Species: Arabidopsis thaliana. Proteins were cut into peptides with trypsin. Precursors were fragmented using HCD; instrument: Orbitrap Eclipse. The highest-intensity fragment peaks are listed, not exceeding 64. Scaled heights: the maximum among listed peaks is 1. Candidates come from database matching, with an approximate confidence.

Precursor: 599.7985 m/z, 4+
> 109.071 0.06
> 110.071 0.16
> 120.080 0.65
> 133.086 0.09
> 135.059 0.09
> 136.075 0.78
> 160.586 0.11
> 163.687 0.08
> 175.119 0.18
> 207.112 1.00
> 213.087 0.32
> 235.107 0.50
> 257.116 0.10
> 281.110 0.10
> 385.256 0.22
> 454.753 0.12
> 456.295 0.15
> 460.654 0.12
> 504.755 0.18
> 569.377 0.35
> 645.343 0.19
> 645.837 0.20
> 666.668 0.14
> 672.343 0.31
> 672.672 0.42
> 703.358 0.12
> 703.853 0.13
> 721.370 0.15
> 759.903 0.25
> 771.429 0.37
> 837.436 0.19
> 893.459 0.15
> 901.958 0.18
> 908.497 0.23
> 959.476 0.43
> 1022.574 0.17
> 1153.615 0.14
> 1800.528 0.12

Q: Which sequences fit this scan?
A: AYFPDEGVLDHMLHSDLAPLR
Certainty: 99%
Alternative assignments: none

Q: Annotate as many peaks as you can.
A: H immonium 110.07 | F immonium 120.08 | Y immonium 136.08 | y1 175.12 | a2 207.11 | int(PD) 213.09 | b2 235.11 | y3 385.26 | y8^2+ 454.75 | y4 456.30 | y5 569.38 | y11^2+ 645.34 | y18^3+ 672.34 | y18^3+ isotope 672.67 | y19^3+ 721.37 | y7 771.43 | y15^2+ 837.44 | y16-NH3^2+ 893.46 | y16^2+ 901.96 | y8 908.50 | y17^2+ 959.48